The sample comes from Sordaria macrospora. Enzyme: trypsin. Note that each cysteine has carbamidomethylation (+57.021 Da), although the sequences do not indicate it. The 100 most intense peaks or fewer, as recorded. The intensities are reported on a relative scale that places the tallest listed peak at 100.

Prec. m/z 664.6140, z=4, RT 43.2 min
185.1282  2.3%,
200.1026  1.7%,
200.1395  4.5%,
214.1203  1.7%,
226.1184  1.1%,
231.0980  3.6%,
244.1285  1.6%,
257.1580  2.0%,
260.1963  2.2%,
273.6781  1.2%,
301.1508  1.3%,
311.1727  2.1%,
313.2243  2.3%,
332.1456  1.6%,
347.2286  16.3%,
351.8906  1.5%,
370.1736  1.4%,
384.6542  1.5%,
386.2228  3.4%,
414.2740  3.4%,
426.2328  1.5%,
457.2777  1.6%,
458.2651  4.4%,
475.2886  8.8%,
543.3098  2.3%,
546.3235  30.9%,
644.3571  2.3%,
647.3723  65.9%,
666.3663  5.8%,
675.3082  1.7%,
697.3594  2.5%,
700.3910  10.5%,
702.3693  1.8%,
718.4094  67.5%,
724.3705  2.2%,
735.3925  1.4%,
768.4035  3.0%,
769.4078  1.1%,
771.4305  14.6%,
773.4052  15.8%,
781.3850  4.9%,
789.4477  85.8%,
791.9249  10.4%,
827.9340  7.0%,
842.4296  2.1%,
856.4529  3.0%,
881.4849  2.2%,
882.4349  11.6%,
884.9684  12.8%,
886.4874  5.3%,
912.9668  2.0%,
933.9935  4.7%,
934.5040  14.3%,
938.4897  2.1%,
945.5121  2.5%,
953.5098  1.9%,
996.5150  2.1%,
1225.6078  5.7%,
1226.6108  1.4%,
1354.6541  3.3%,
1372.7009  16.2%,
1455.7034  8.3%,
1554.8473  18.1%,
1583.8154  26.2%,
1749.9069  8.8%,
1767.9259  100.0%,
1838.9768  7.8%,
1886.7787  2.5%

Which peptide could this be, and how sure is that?
IAKTETELTDGRGPIAGGVAATAQSLK 0.99

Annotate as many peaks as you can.
b18 (1767.9259) | y8 (789.4477) | y7 (718.4094) | y6 (647.3723) | y5 (546.3235) | y3 (347.2286) | b13 (1372.7009) | b7 (773.4052) | y8-H2O (771.4305) | y7-H2O (700.3910) | b15^2+ (791.9249) | y4 (475.2886) | b18-H2O (1749.9069) | b8 (886.4874) | b19^2+ (933.9935) | internal AK (200.1395) | y4-NH3 (458.2651) | internal TE (231.0980) | y8-H2O^2+ (386.2228) | b4 (414.2740) | b3 (313.2243) | b2 (185.1282) | b5 (543.3098) | b6 (644.3571) | y2 (260.1963) | b21-NH3^2+ (996.5150) | internal GGV (214.1203) | internal AQ (200.1026) | y4-H2O (457.2777) | internal TET (332.1456) | internal AAT (244.1285) | b14^2+ (735.3925) | internal TAQ (301.1508) | internal AAT-H2O (226.1184)

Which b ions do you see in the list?
b2, b3, b4, b5, b6, b7, b8, b13, b14, b15, b18 and b19.

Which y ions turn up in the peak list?
y2, y3, y4, y5, y6, y7 and y8.

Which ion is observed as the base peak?
Assignment for m/z 1767.9259: b18, i.e. the first 18 residues (IAKTETELTDGRGPIAGG), charge 1+.

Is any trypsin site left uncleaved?
2, C-terminal to K3 and R12.